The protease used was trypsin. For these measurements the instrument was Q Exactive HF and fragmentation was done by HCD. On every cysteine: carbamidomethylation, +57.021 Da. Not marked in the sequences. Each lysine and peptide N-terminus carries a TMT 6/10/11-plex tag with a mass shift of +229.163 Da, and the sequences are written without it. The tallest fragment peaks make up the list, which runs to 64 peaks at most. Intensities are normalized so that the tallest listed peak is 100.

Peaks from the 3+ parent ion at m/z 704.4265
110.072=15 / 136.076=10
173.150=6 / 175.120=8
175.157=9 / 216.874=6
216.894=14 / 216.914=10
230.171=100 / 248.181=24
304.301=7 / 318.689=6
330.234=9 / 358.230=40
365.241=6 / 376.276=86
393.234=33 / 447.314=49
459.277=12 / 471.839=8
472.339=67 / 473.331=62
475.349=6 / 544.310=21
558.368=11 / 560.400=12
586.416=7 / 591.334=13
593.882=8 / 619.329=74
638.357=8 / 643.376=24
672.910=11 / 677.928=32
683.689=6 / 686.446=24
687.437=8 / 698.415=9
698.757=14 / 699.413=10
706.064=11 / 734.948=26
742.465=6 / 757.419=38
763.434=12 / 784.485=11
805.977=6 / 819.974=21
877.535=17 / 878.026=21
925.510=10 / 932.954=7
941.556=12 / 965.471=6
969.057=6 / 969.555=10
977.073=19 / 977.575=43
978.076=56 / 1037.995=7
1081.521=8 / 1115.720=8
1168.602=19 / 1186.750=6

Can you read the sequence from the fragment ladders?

Charge 3+ and m/z 704.4265 put the neutral mass of the precursor at 2110.258 Da.

y ions, from the C-terminus, starting at water plus a proton (19.018):
y1 376.276: +357.258 = K(+229.16)
y2 473.331: +97.055 = P
y3 586.416: +113.085 = L/I
y 1115.720: +529.304 = a gap, left open
y 1186.750: +71.030 = A
Subtracting the last y ion from MH+: 924.51 = a gap, left open

With a proton (1.007) as the starting point, the b ladder from the N-terminus reads:
b1 358.230: +357.223 = Q with the terminal +229.16
b2 544.310: +186.080 = W
b3 643.376: +99.066 = V
b4 757.419: +114.043 = N
b6 925.510: +168.091 = a mass that would fit A + P
b 1168.602: +243.092 = a mass that would fit D + Q, or E + N, or G + W

Joining the ladders at b 1168.602 and y 1115.720: 172.05 = a mass that would fit D + G
Joining the ladders at b 1168.602 and y 586.416: 357.25 = K(+229.16)

What the steps support is QWVN[168.091]A[172.05]KLPK; they leave the rest open. Read L as L or I.

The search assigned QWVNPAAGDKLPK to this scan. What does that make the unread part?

Gap 168.091 -> PA (168.090)
Gap 172.05 -> GD (172.048)
Its calculated mass is 2110.251 Da, and the precursor gives 2110.258.

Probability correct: 99%
Explained peaks:
376.276 y1
473.331 y2
586.416 y3
472.339 y4^2+
1115.720 y6
558.368 y6^2+
1186.750 y7
593.882 y7^2+
677.928 y9^2+
734.948 y10^2+
784.485 y11^2+
877.535 y12^2+
358.230 b1
544.310 b2
643.376 b3
757.419 b4
925.510 b6
1168.602 b9
763.434 b10^2+
819.974 b11^2+
330.234 a1
698.415 precursor-18^3+
698.757 precursor-17^3+
230.171 tag ion